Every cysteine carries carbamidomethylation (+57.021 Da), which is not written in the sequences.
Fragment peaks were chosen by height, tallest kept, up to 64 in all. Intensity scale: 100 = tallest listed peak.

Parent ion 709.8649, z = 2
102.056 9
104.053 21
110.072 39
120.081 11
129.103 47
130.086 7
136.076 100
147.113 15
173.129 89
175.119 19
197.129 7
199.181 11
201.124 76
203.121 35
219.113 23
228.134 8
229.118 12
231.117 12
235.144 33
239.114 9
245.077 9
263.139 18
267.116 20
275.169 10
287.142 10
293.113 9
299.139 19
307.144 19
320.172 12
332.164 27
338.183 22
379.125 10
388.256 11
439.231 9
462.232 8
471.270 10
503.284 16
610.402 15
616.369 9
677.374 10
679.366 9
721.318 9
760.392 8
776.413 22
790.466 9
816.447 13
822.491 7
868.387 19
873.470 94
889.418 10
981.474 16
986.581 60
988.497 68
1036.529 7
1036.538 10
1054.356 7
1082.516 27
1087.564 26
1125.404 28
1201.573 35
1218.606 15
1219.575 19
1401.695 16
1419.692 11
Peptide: TVMVGDAEIDLQK
Estimated confidence: 98%
Formula: C60H103N15O22S
Monoisotopic mass: 1417.7123 Da
Share of listed intensity explained: 35%
Bonds covered: 9 of 12
Protein's organism: Trypanosoma brucei
Order not fixed by the main ion series: T1-V2, G5-D6, A7-E8
Ions assigned:
102.056 9 imm(E)
104.053 21 imm(M)
110.072 39 n/a
120.081 11 n/a
129.103 47 y1-H2O
130.086 7 y1-NH3
136.076 100 n/a
147.113 15 y1
173.129 89 a2
175.119 19 n/a
197.129 7 n/a
199.181 11 n/a
201.124 76 b2
203.121 35 n/a
219.113 23 n/a
228.134 8 n/a
229.118 12 n/a
231.117 12 n/a
235.144 33 n/a
239.114 9 n/a
245.077 9 n/a
263.139 18 n/a
267.116 20 n/a
275.169 10 y2
287.142 10 n/a
293.113 9 n/a
299.139 19 n/a
307.144 19 n/a
320.172 12 n/a
332.164 27 b3
338.183 22 n/a
379.125 10 n/a
388.256 11 y3
439.231 9 n/a
462.232 8 n/a
471.270 10 n/a
503.284 16 y4
610.402 15 n/a
616.369 9 y5
677.374 10 n/a
679.366 9 n/a
721.318 9 n/a
760.392 8 n/a
776.413 22 n/a
790.466 9 n/a
816.447 13 y7
822.491 7 n/a
868.387 19 n/a
873.470 94 n/a
889.418 10 n/a
981.474 16 n/a
986.581 60 n/a
988.497 68 y9
1036.529 7 n/a
1036.538 10 n/a
1054.356 7 n/a
1082.516 27 n/a
1087.564 26 y10
1125.404 28 n/a
1201.573 35 y11-NH3
1218.606 15 y11
1219.575 19 n/a
1401.695 16 n/a
1419.692 11 n/a

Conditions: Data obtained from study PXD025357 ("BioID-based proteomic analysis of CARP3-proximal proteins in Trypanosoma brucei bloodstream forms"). The sample was sourced from Trypanosoma brucei. Experimental condition: material: cells; time: bloodstream form. enzyme=trypsin. Mass spectrometer: Q Exactive. Fragments with a clear isotope pattern were recalculated as singly charged ions.